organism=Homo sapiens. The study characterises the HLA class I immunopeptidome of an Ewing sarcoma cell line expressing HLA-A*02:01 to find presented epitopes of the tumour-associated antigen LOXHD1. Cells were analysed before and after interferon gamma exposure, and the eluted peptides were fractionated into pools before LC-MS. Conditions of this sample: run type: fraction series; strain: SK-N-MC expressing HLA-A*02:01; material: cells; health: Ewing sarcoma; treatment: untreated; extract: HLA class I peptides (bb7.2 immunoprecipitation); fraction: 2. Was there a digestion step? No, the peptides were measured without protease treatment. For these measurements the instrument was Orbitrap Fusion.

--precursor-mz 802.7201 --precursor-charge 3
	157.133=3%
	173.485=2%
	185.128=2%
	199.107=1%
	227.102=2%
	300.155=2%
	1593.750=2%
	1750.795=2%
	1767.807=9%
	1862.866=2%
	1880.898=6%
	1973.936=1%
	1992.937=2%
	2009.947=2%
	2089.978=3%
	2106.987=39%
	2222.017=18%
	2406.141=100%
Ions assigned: y14 = 1593.75, y16 +SS = 1767.81, y17 +I = 1880.90, y18 +E = 2009.95, y19 +P = 2106.99, y20 +D = 2222.02, b2 +AL = 185.13, b3 +D = 300.16, y16-NH3 = 1750.80, y19-NH3 = 2089.98, a2 = 157.13, parent = 2406.14, internal-PE-CO = 199.11, internal-PE = 227.10
Proposed peptides: {"ALDPEISSGEGLRYQKLGDEDN": "90%"}
Modified residues: none
Precursor error: +1.6 ppm
Share of listed intensity explained: 97%
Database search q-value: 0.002
Source protein: Desmocollin-1 (DSC1, Q08554)
Location: 495-516
Taxon: Homo sapiens